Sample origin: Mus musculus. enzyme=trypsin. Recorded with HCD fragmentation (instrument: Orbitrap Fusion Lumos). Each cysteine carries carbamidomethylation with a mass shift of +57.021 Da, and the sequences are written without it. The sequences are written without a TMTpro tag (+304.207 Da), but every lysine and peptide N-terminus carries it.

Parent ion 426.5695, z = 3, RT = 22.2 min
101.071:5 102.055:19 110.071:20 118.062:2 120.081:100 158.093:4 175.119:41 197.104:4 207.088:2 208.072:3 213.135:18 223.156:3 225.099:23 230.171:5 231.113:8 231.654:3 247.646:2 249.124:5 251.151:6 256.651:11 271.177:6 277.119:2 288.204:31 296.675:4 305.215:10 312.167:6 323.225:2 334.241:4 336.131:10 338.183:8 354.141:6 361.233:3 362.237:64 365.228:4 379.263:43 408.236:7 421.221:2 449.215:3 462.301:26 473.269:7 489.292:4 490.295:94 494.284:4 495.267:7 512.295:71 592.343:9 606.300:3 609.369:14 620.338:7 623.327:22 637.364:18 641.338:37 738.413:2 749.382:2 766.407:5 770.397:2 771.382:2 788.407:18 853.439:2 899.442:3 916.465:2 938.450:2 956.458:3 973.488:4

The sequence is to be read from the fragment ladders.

The uncharged mass of the precursor at m/z 426.5695 (3+) is 1276.687 Da.

y ions, from the C-terminus, starting at water plus a proton (19.018):
y1 175.119: +156.101 = R
y2 288.204: +113.085 = L/I
y4 512.295: +224.091 = a gap (could be H + S, in either order)
y5 641.338: +129.043 = E
y6 788.407: +147.069 = F
y7 916.465: +128.058 = Q
MH+ minus the last y ion: 361.23 = G with the terminal +304.21

b series from the N-terminal end, starting value H+ (1.007):
b1 362.237: +361.230 = G with the terminal +304.21
b2 490.295: +128.058 = Q
b3 637.364: +147.069 = F
b4 766.407: +129.043 = E
b5 853.439: +87.032 = S
From the final b ion to the whole peptide (MH+ minus water): 406.24 = residues not identified by this step

Across the two ladders, b 853.439 to the complement of y 288.204: 137.06 = H

The matched sequence, GQFESHLR, has a theoretical mass of 1276.685 Da. The mass differences alone cannot distinguish L from I.

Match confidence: confident
Ions assigned: y1 (175.119); y2 (288.204); y3++ (213.135); y4 (512.295); y4++ (256.651); y5 (641.338); y6 (788.407); y7 (916.465); b1 (362.237); b2 (490.295); b3 (637.364); b4 (766.407); b5 (853.439); y1-NH3 (158.093); y2-NH3 (271.177); y3-NH3 (408.236); y4-H2O (494.284); y4-NH3 (495.267); y4-H2O++ (247.646); y5-H2O (623.327); y5-H2O++ (312.167); y6-H2O (770.397); y6-NH3 (771.382); y7-NH3 (899.442); b2-NH3 (473.269); b3-NH3 (620.338); b4-NH3 (749.382); a1 (334.241); a2 (462.301); a3 (609.369); a4 (738.413); int SH-CO (197.104); int SH-H2O (207.088); int HL-CO (223.156); int SH (225.099); int FE-CO (249.124); int HL (251.151); int FE (277.119); int ESH-H2O (336.131); int SHL (338.183); int ESH (354.141); Imm-Q (101.071); Imm-E (102.055); Imm-H (110.071); Imm-F (120.081); intact tag (305.215)